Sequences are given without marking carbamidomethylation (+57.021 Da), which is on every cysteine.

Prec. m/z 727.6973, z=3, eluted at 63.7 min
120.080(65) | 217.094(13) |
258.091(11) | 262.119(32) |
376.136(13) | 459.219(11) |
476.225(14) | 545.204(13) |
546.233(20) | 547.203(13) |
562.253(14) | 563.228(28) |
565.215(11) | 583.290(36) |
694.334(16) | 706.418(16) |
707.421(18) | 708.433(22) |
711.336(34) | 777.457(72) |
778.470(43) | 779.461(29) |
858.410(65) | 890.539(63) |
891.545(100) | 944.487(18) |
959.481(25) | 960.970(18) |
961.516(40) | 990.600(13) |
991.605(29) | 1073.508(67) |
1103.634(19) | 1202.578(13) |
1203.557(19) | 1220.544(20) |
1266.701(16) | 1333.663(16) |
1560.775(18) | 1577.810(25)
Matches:
* FNVDKPFIFNTFQCYLK (high)
Modifications: only the fixed ones
Molecular formula: C105H149N23O26S
Theoretical neutral mass: 2180.0765 Da
Precursor mass error: -2.9 ppm
Share of listed intensity explained: 38%
Cleavages seen: 7 of 16
Order not shown by the fragments: F1-N2, V3-F7, F12-Q13, C14-K17
Assigned peaks: imm(F) 120.080, b2 262.119, y4 583.290, y5-NH3 694.334, y6 858.410, b8-NH3 944.487, y7 959.481, b8 961.516, y8 1073.508, y9-H2O 1202.578, y9-NH3 1203.557, y10 1333.663, y12-NH3 1560.775

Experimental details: The digestion used trypsin.